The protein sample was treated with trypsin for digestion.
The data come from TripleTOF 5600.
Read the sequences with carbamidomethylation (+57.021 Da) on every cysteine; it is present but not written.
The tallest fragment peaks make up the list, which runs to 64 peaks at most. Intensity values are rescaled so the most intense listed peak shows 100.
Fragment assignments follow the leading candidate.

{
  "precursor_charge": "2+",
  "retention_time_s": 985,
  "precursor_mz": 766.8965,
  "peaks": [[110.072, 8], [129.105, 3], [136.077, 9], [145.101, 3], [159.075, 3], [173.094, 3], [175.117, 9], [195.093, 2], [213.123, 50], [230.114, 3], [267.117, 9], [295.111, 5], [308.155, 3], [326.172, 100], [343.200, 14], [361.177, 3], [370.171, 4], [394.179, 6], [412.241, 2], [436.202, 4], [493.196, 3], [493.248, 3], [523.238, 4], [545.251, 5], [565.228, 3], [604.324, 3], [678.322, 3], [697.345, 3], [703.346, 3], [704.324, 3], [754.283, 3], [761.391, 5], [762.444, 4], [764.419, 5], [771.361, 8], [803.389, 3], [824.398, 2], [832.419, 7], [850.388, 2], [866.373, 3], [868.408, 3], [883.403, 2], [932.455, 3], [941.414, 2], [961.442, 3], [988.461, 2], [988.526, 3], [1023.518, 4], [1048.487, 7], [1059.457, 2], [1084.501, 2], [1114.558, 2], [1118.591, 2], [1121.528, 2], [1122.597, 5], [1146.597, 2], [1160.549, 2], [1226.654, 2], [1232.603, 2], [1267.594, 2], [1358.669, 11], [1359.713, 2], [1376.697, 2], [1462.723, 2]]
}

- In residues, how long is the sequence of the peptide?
  The peptide has 13 residues.

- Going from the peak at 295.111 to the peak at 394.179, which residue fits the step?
  gap=99.068; residue=valine (V); residue mass=99.068

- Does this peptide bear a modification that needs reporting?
  Negative.

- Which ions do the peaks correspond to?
  y1 +R = 175.117 | y7 = 771.361 | b2 +MY = 295.111 | b3 +V = 394.179 | b4 +V = 493.248 | b8 = 988.526 | b10 +SA = 1146.597 | b12 +PD = 1358.669 | y3-NH3 = 370.171 | y9-NH3 = 1023.518 | y10-NH3 = 1122.597 | a2 = 267.117 | imm Y = 136.077

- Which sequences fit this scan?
  MYVVLRPESAPDR
Confidence: secure, 99%

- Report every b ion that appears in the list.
  b2, b3, b4, b8, b10 and b12.

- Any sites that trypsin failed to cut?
  The peptide contains none.

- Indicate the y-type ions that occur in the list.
  y1 and y7.